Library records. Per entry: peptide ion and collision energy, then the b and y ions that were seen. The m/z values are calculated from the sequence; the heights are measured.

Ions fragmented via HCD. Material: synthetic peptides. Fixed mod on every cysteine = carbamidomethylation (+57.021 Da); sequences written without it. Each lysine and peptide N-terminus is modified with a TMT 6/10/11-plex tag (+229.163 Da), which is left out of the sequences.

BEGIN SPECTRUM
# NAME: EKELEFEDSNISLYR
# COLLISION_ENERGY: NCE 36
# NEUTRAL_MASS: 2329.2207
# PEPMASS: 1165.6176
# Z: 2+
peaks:
175.1190 Th, 330 "y1"
338.1823 Th, 70 "y2"
359.2128 Th, 110 "b1"
538.2984 Th, 70 "y4"
651.3824 Th, 70 "y5"
682.3791 Th, 70 "b7 2+"
716.4707 Th, 90 "b2"
739.8926 Th, 240 "b8 2+"
765.4254 Th, 60 "y6"
783.4086 Th, 160 "b9 2+"
840.4301 Th, 470 "b10 2+"
845.5133 Th, 270 "b3"
852.4574 Th, 1000 "y7"
896.9721 Th, 170 "b11 2+"
967.4843 Th, 180 "y8"
986.5149 Th, 170 "y14 2+"
1078.5618 Th, 150 "b14 2+"
1087.6399 Th, 310 "b5"
1096.5270 Th, 100 "y9"
1234.7084 Th, 80 "b6"
1243.5953 Th, 240 "y10"
1363.7510 Th, 80 "b7"
1372.6379 Th, 100 "y11"
1478.7780 Th, 340 "b8"
1485.7220 Th, 90 "y12"
1614.7646 Th, 90 "y13"
END SPECTRUM

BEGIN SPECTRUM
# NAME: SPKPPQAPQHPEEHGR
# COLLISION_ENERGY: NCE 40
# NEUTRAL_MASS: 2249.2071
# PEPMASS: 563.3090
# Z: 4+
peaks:
175.1190 Th, 190 "y1"
232.1404 Th, 60 "y2"
317.2022 Th, 170 "b1"
362.6723 Th, 220 "y6 2+"
369.1993 Th, 210 "y3"
386.2601 Th, 720 "b3 2+"
431.2017 Th, 50 "y7 2+"
434.7865 Th, 70 "b4 2+"
498.2419 Th, 240 "y4"
547.3422 Th, 730 "b6 2+"
582.8607 Th, 790 "b7 2+"
627.2845 Th, 220 "y5"
631.3871 Th, 60 "b8 2+"
695.4164 Th, 320 "b9 2+"
724.3373 Th, 1000 "y6"
771.5129 Th, 90 "b3"
861.3962 Th, 130 "y7"
1086.5076 Th, 100 "y9"
1157.5447 Th, 30 "y10"
1164.7141 Th, 40 "b7"
END SPECTRUM

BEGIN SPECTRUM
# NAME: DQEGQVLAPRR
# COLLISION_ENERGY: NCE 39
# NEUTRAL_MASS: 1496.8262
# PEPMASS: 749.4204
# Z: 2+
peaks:
175.1190 Th, 1000 "y1"
345.1971 Th, 410 "b1"
428.2728 Th, 100 "y3"
448.7749 Th, 50 "y8 2+"
473.2557 Th, 110 "b2"
499.3099 Th, 70 "y4"
577.3254 Th, 560 "y10 2+"
602.2983 Th, 230 "b3"
612.3940 Th, 40 "y5"
659.3198 Th, 70 "b4"
662.3646 Th, 240 "b10 2+"
787.3784 Th, 320 "b5"
886.4468 Th, 290 "b6"
896.5425 Th, 130 "y8"
999.5308 Th, 300 "b7"
1070.5680 Th, 260 "b8"
1153.6437 Th, 70 "y10"
1323.7218 Th, 170 "b10"
END SPECTRUM

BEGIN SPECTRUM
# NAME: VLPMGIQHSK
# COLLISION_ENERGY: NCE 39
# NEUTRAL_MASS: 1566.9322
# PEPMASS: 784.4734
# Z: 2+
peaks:
329.2386 Th, 1000 "b1"
376.2757 Th, 310 "y1"
442.3227 Th, 710 "b2"
463.3078 Th, 340 "y2"
563.8157 Th, 110 "y8 2+"
600.3667 Th, 360 "y3"
620.3577 Th, 50 "y9 2+"
670.4160 Th, 60 "b4"
727.4374 Th, 110 "b5"
728.4252 Th, 210 "y4"
840.5215 Th, 70 "b6"
841.5093 Th, 60 "y5"
898.5308 Th, 110 "y6"
968.5800 Th, 110 "b7"
1029.5713 Th, 110 "y7"
1105.6389 Th, 50 "b8"
1126.6240 Th, 540 "y8"
1239.7081 Th, 120 "y9"
END SPECTRUM

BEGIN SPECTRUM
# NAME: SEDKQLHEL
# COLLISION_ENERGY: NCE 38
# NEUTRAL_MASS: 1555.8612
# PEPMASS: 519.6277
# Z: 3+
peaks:
132.1019 Th, 30 "y1"
317.2022 Th, 10 "b1"
398.2034 Th, 100 "y3"
446.2448 Th, 30 "b2"
459.7685 Th, 250 "b4 2+"
511.2875 Th, 20 "y4"
523.7978 Th, 890 "b5 2+"
556.3191 Th, 20 "y7 2+"
561.2718 Th, 100 "b3"
580.3398 Th, 1000 "b6 2+"
648.8693 Th, 90 "b7 2+"
END SPECTRUM